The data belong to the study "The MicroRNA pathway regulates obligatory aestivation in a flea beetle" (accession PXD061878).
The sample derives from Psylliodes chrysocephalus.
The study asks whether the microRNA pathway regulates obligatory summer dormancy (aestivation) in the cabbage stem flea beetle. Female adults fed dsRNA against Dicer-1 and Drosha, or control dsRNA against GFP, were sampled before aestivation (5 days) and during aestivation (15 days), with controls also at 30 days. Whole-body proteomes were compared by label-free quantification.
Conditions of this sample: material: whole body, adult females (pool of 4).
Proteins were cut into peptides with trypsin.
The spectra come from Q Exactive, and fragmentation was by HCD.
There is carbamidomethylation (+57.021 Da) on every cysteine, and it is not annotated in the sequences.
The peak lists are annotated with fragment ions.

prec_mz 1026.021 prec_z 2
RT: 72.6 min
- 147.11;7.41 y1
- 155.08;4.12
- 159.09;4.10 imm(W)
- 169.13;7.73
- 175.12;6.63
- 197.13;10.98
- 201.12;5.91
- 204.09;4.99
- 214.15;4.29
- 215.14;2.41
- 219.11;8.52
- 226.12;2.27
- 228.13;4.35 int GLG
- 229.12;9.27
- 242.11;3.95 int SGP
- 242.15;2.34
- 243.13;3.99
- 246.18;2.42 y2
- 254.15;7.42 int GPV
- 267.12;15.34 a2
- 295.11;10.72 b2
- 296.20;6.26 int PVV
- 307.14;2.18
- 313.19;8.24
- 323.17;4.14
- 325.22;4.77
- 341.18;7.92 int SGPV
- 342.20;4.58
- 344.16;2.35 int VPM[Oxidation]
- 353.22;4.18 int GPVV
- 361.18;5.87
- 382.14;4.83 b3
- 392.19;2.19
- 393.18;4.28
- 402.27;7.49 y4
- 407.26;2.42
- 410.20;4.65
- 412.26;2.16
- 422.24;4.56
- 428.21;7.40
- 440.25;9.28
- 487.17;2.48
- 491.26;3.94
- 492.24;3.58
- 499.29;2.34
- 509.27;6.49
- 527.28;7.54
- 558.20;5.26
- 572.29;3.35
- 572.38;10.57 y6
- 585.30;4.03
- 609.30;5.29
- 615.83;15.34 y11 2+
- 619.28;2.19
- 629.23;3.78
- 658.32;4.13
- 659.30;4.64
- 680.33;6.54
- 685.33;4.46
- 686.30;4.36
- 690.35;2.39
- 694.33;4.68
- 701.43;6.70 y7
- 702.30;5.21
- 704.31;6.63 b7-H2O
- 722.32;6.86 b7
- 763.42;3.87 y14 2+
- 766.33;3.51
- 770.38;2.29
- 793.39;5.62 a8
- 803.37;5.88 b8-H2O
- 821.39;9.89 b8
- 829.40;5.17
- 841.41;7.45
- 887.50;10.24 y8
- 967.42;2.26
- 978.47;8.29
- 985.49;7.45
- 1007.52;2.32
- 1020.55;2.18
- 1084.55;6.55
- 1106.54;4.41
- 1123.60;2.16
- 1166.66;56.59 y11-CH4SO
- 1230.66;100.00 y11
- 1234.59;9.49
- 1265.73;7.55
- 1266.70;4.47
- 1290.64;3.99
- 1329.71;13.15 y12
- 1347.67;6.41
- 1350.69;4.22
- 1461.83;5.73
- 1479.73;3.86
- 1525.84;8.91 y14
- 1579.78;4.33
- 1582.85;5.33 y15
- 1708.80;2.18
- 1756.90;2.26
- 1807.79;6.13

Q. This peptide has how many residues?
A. Its length is 19 residues.

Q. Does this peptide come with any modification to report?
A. Yes, specifically oxidation on M10.

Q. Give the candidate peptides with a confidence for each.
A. YMSSGPVVPM[Oxidation]VWEGLGVVK
Probability: 0.99

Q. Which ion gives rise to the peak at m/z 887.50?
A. It is y8 at m/z 887.50: the last 8 residues (WEGLGVVK), charge 1+.